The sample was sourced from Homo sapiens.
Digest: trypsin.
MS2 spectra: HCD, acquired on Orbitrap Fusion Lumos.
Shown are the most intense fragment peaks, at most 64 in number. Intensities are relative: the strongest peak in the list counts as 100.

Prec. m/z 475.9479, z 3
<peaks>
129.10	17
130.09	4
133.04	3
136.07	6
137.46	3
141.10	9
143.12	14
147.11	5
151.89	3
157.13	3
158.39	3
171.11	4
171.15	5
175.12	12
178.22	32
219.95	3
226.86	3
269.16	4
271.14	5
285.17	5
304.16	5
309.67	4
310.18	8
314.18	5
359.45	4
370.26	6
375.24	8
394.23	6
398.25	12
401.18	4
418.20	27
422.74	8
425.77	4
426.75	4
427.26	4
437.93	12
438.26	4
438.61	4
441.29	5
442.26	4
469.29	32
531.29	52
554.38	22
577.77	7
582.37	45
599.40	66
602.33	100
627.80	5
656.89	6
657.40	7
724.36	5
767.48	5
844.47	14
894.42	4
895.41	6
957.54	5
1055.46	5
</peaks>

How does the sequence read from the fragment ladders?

For the precursor at m/z 475.9479 in charge state 3+, the neutral mass is 1424.822 Da.

y-ion ladder, read starting at the C-terminus, from H2O plus a proton (19.018):
y1 175.12: +156.10 = R
y2 304.16: +129.04 = E
y3 418.20: +114.04 = N
y4 531.29: +113.09 = L/I
y5 602.33: +71.04 = A
y? 844.47: +242.14 = a gap (could be E + L/I, or K + N, in either order)
y? 957.54: +113.07 = L/I
Delta (MH+ - last y): 468.29 = a gap, not read here

Start at 1.007 (a proton) and follow the b series from the N-terminus:
b2 285.17: +284.16 = a gap (could be Q + R, in either order)
b3 398.25: +113.08 = L/I
b4 469.29: +71.04 = A
b5 582.37: +113.08 = L/I

What the steps support is {284.16}LAL{242.14}ALNER; they leave the rest open. Leu and Ile weigh the same, so both are written L.

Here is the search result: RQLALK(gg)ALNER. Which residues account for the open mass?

The gap of 284.16 is RQ, calculated 284.160.
The gap of 242.14 is K(gg), calculated 242.138.
Its calculated mass is 1424.821 Da, and the precursor gives 1424.822.

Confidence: secure, 99%
Fragment ions: 175.12 = y1; 285.17 = b2; 304.16 = y2; 314.18 = int. K(gg)A; 370.26 = a3; 398.25 = b3; 401.18 = y3-NH3; 418.20 = y3; 422.74 = y6++; 441.29 = a4; 469.29 = b4; 531.29 = y4; 554.38 = a5; 582.37 = b5; 602.33 = y5; 844.47 = y6; 957.54 = y7